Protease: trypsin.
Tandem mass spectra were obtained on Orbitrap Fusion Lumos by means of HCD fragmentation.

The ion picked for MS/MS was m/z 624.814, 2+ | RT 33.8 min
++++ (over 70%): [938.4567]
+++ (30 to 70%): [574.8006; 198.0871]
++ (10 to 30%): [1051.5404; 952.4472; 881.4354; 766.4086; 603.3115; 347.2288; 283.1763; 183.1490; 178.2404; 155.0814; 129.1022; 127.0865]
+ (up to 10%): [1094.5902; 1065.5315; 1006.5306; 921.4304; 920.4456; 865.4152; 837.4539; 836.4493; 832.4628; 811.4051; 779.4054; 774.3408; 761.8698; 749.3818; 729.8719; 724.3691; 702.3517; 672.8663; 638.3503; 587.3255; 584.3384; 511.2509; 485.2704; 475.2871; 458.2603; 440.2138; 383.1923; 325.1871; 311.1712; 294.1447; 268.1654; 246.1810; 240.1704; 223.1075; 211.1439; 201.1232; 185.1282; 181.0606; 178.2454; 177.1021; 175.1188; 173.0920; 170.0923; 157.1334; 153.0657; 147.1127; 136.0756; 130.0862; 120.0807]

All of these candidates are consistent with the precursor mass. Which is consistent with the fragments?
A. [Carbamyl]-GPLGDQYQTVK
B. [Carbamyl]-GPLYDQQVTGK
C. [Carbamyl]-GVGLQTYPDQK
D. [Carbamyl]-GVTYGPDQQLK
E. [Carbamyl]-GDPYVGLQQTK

A ([Carbamyl]-GPLGDQYQTVK). The b and y ion matches total 13 for A, 6 for B, 3 for C, 2 for D and 2 for E.

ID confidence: 0.85
Peaks accounted for: {"147.1127": "y(1)+", "246.1810": "y(2)+", "347.2288": "y(3)+", "475.2871": "y(4)+", "638.3503": "y(5)+", "766.4086": "y(6)+", "881.4354": "y(7)+", "938.4567": "y(8)+", "1051.5404": "y(9)+", "574.8006": "y(10)++", "198.0871": "b(2)+", "311.1712": "b(3)+", "774.3408": "b(7)+", "129.1022": "y(1)-H2O+", "130.0862": "y(1)-NH3+", "458.2603": "y(4)-NH3+", "749.3818": "y(6)-NH3+", "920.4456": "y(8)-H2O+", "921.4304": "y(8)-NH3+", "170.0923": "a(2)+", "283.1763": "a(3)+", "183.1490": "internal-PL-CO", "201.1232": "internal-TV", "211.1439": "internal-PL", "268.1654": "internal-PLG", "383.1923": "internal-PLGD", "511.2509": "internal-PLGDQ", "136.0756": "imm Y"}